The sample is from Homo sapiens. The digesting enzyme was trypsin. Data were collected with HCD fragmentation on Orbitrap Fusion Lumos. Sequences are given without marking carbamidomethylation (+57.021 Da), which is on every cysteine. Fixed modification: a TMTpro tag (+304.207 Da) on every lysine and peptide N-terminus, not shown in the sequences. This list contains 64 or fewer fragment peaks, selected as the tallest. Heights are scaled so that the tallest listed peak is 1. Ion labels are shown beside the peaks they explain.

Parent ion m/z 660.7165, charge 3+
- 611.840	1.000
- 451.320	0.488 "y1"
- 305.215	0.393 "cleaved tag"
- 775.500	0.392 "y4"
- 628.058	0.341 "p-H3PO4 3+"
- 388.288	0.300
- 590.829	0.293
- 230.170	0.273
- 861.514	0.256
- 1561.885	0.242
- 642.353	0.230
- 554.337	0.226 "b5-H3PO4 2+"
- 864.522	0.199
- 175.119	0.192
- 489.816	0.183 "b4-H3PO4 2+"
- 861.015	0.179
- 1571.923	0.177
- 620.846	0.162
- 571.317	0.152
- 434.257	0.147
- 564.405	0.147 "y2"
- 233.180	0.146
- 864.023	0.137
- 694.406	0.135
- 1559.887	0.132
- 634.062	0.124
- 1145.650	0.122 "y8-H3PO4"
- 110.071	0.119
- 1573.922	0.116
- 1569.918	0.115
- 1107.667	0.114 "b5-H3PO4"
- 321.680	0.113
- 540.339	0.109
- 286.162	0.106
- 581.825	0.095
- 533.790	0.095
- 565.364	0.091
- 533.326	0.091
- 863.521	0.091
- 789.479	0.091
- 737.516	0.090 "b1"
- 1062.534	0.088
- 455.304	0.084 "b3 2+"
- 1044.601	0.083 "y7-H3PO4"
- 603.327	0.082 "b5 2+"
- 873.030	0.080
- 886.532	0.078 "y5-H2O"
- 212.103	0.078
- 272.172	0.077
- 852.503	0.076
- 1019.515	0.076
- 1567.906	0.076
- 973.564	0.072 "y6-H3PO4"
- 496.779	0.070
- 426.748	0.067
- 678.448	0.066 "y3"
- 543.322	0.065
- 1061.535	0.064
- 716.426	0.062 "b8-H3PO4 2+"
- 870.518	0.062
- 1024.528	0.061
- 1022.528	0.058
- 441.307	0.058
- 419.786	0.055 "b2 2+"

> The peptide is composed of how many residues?
Residues: 9.

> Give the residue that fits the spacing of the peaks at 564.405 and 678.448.
gap=114.043; residue=asparagine (N); residue mass=114.043

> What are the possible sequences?
- KTAS[+79.9663]EPNLK (0.99)